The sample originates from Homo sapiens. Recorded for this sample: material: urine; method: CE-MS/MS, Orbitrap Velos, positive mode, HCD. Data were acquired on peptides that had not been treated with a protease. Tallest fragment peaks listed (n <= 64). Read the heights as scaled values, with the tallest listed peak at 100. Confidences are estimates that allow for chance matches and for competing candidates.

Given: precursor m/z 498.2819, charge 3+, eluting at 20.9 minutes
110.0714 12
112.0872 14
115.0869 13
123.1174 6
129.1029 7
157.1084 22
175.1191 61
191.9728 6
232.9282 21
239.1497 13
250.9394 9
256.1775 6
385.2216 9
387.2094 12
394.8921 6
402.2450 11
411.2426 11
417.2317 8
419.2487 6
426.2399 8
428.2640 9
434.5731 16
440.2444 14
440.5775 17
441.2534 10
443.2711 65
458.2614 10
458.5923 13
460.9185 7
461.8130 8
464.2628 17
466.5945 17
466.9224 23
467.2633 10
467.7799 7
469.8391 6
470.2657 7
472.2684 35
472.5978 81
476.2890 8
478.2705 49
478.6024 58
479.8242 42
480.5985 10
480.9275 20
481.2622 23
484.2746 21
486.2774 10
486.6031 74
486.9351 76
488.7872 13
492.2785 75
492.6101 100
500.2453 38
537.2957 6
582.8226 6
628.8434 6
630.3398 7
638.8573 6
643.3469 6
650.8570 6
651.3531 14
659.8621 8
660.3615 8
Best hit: VREDRGGRRVHR (prob. 99%)
Modified residues: none
Precursor mass error: -0.3 ppm
Backbone bonds with an ion: 6 of 11
Protein match: Alpha-1B-glycoprotein (A1BG, P04217)
Species: Homo sapiens
Precursor neutral mass: 1491.824 Da
Explained peaks: 492.6101 p-NH3³⁺, 492.2785 p-H2O³⁺, 175.1191 y1, 500.2453 b4, 157.1084 y1-H2O, 651.3531 b11-NH3²⁺, 112.0872 R-NH3 immonium, 488.7872 y8-NH3²⁺, 239.1497 b2-NH3, 110.0714 H immonium, 411.2426 y3, 385.2216 b3, 660.3615 b11²⁺ M+1, 659.8621 b11²⁺, 256.1775 b2, 650.8570 b11-H2O²⁺, 582.8226 b10-NH3²⁺, 419.2487 y7²⁺